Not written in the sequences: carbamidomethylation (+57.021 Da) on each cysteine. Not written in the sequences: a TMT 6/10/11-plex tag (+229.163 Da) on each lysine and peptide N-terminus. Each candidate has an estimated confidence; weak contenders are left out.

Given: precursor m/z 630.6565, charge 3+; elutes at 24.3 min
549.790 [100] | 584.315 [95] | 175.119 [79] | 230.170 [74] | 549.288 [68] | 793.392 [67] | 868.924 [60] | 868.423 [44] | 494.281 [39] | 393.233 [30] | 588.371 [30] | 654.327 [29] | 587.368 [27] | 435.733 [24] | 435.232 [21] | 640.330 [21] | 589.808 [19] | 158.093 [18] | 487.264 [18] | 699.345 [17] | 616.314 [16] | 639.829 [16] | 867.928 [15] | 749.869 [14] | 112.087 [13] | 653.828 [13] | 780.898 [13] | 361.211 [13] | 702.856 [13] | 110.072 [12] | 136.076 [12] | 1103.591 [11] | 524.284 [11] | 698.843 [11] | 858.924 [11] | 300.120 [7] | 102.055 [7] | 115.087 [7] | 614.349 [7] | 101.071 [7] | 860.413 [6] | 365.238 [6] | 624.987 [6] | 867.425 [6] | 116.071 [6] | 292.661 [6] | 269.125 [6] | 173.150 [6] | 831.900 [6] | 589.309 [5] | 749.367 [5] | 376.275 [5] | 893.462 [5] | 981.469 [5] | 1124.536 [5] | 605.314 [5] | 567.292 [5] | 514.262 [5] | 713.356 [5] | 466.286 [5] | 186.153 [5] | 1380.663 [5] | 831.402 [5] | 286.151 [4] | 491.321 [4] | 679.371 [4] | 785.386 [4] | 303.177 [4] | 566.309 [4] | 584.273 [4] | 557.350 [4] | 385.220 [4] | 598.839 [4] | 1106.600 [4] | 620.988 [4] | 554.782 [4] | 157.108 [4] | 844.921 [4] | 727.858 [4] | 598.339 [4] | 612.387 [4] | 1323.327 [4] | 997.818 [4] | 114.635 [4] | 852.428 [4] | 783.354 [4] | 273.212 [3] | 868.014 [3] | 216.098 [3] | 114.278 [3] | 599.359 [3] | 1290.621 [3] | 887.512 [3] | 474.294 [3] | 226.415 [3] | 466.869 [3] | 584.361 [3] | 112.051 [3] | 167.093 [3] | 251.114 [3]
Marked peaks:
101.07 imm. Q
102.06 imm. E
112.09 imm. R-NH3
136.08 imm. Y
157.11 y1-H2O
158.09 y1-NH3
175.12 y1
230.17 whole tag
286.15 y2-NH3
292.66 y5++
300.12 int PSD
303.18 y2
365.24 a1
385.22 int VER
393.23 b1
435.23 y7++
435.73 y7++ iso1
466.29 a2
487.26 y4
494.28 b2
514.26 int VERE
549.29 y9++
566.31 y5-H2O
567.29 y5-NH3
584.32 y5
589.31 b8++
624.99 parent-NH3+++
653.83 b9++
698.84 y12++
699.35 y12++ iso1
713.36 y6
749.37 y13++
785.39 b12-H2O++
793.39 b5
852.43 y7-NH3
981.47 y8-NH3
Possible identities:
  YTPSDVEREPPSQR (99%)
Theoretical neutral mass: 1888.9482 Da
Precursor error: -0.3 ppm
Share of listed intensity explained: 51%
Protein: E3 ubiquitin-protein ligase (Dtx3l, D3Z8X6)
Protein's organism: Rattus norvegicus
Measured neutral mass: 1888.948 Da
Residues the ladder does not order: P3-D5, V6-E7, P11-S12

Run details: The sample comes from Rattus norvegicus. Digestion of the proteins employed trypsin. Peptides were fragmented with HCD and the spectra were recorded on Q Exactive.